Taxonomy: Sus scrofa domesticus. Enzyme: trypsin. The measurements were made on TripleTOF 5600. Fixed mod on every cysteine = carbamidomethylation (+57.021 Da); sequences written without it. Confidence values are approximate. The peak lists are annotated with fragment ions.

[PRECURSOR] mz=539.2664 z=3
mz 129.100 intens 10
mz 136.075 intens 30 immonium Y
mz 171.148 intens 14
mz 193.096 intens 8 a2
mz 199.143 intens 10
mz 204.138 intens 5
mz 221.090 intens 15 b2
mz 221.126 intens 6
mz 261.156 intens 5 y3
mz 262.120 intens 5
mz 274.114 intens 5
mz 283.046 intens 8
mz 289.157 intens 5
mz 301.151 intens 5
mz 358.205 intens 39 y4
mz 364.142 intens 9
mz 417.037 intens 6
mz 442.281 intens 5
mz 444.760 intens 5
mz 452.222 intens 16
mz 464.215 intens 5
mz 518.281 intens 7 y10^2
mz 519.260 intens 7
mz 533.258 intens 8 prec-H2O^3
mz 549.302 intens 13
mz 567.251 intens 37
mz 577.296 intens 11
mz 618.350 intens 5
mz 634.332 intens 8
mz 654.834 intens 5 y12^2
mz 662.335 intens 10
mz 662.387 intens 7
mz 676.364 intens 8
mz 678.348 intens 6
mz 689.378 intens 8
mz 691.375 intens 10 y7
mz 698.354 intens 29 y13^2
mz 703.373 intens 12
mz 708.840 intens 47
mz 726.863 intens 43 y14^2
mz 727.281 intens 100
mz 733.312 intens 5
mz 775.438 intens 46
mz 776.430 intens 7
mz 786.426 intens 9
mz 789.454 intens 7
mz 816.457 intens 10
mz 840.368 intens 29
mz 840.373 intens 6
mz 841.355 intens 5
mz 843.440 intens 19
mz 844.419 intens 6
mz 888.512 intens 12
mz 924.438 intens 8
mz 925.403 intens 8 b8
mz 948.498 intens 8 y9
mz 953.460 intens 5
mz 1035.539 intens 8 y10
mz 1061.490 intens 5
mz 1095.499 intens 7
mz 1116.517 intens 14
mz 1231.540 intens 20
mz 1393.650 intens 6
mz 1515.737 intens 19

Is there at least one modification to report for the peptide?
None to report.

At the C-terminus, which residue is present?
That is lysine (K).

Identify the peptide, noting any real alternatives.
YGSSWSEKYGIPGGK
Certainty: 90%
Another precursor seems to contribute: VVGKDYLLCDYNR/3 at m/z 538.94, with 199.143 -> b2 | 452.222 -> y3 | 567.251 -> y4 | 727.281 -> y5 | 775.438 -> b7 | 840.368 -> y6 | 888.512 -> b8 | 1116.517 -> y8 | 1231.540 -> y9